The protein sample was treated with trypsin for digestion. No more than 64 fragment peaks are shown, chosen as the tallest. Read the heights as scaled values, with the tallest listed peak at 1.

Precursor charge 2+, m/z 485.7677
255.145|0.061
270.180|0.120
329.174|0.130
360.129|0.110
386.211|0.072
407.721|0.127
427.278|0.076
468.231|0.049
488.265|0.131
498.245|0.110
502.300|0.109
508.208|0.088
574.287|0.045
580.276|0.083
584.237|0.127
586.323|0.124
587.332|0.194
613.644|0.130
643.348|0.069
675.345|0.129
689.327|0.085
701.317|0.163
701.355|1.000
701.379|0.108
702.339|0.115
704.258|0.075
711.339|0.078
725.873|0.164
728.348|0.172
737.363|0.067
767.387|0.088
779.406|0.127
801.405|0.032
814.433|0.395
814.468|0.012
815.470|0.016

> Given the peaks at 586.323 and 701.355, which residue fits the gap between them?
The gap amounts to 115.032; the matching residue is aspartate (D) at residue mass 115.027.

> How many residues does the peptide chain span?
A total of 9 residues.

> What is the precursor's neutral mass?
The m/z less the proton mass (1.00728), all multiplied by 2, is 969.521 Da.

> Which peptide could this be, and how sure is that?
GVIDVTNPR
Probability: 0.98
Not ruled out: none

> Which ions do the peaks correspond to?
y6 (701.355); y7 (814.433); y7 2+ (407.721); y5 (586.323); b3 (270.180); y3 (386.211); y2-NH3 (255.145)

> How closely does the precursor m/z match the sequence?
The calculated m/z is 485.7694, so the error is -3.6 ppm.